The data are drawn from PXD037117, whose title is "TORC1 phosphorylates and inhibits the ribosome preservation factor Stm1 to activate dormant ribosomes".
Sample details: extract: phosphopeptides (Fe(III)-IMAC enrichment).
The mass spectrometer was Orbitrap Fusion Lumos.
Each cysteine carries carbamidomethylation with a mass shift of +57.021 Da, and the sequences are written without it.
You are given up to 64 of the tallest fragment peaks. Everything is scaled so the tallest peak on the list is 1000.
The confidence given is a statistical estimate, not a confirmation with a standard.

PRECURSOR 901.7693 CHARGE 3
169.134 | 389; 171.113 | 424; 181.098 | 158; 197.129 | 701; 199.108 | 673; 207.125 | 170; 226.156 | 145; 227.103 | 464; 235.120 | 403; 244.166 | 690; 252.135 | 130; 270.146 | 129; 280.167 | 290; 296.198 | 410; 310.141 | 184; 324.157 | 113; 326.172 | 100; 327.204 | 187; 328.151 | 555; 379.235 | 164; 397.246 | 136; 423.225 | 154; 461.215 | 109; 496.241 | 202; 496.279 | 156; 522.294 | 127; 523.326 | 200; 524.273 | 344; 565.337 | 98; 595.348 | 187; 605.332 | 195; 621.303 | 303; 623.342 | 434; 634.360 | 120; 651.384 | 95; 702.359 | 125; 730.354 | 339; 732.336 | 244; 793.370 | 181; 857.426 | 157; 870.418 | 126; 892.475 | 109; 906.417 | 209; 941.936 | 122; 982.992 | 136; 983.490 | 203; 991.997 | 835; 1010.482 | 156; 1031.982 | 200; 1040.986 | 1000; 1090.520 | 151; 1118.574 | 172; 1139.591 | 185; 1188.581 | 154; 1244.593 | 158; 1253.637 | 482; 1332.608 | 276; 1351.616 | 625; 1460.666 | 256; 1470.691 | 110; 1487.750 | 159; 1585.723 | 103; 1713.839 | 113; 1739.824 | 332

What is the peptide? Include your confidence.
TPEPVVPTAPEPHPTTSTDQPVT[Phospho]PK, probability 99%

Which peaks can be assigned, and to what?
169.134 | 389 internal-PV-CO; 171.113 | 424 a2; 181.098 | 158 b2-H2O; 197.129 | 701 internal-PV; 199.108 | 673 b2; 207.125 | 170 internal-PH-CO; 226.156 | 145 y2-H2O; 227.103 | 464 internal-PE; 235.120 | 403 internal-PH; 244.166 | 690 y2; 252.135 | 130 internal-PTA-H2O; 270.146 | 129 internal-PTA; 280.167 | 290 none; 296.198 | 410 internal-PVV; 310.141 | 184 b3-H2O; 324.157 | 113 internal-PEP; 326.172 | 100 internal-EPV; 327.204 | 187 y3-H3PO4; 328.151 | 555 b3; 379.235 | 164 none; 397.246 | 136 internal-VVPT; 423.225 | 154 internal-PEPV; 461.215 | 109 internal-PEPH; 496.241 | 202 internal-PTAPE; 496.279 | 156 a5; 522.294 | 127 internal-PEPVV; 523.326 | 200 y5-H3PO4; 524.273 | 344 b5; 565.337 | 98 internal-PVVPTA; 595.348 | 187 a6; 605.332 | 195 b6-H2O; 621.303 | 303 y5; 623.342 | 434 b6; 634.360 | 120 none; 651.384 | 95 y6-H3PO4; 702.359 | 125 none; 730.354 | 339 none; 732.336 | 244 y6-NH3; 793.370 | 181 y14++; 857.426 | 157 y16-H3PO4++; 870.418 | 126 none; 892.475 | 109 b9; 906.417 | 209 y16++; 941.936 | 122 y17++; 982.992 | 136 none; 983.490 | 203 none; 991.997 | 835 y19-H3PO4++; 1010.482 | 156 none; 1031.982 | 200 y19-H2O++; 1040.986 | 1000 y19++; 1090.520 | 151 none; 1118.574 | 172 b11; 1139.591 | 185 y22-H3PO4++; 1188.581 | 154 y22++; 1244.593 | 158 y23-NH3++; 1253.637 | 482 y12-H3PO4; 1332.608 | 276 none; 1351.616 | 625 y12; 1460.666 | 256 none; 1470.691 | 110 none; 1487.750 | 159 y14-H3PO4; 1585.723 | 103 y14; 1713.839 | 113 y16-H3PO4; 1739.824 | 332 none

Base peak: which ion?
It is y19++ at m/z 1040.986: the last 19 residues (PTAPEPHPTTSTDQPVTPK), charge 2+.